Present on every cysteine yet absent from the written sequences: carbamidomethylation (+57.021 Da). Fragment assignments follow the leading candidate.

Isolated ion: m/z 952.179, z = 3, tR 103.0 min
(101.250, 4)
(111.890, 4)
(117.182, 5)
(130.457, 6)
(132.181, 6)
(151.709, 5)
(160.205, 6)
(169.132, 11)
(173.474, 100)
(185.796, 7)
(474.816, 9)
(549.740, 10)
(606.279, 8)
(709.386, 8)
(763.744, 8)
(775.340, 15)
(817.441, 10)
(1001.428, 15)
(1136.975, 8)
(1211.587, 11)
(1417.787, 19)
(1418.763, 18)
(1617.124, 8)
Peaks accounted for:
817.441  y7
1417.787  y13
709.386  y13(2+)
775.340  b6
1001.428  b8
1211.587  b10
Peptide call: CPQFEIPEPLLIPVGFVTPIQFQGK
Assignment confidence: about even, 60%
Other candidates: anything else, about even, 40%
Observed mass: 2853.515 Da

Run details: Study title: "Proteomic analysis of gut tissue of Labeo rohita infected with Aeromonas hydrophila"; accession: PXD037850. The biological source of the sample is Labeo rohita. Sample conditions: material: intestine tissue; treatment: vehicle (PBS injection); time: 48 hours post infection. Enzyme used for proteolysis: trypsin. Acquisition details: instrument Orbitrap Fusion, fragmentation HCD.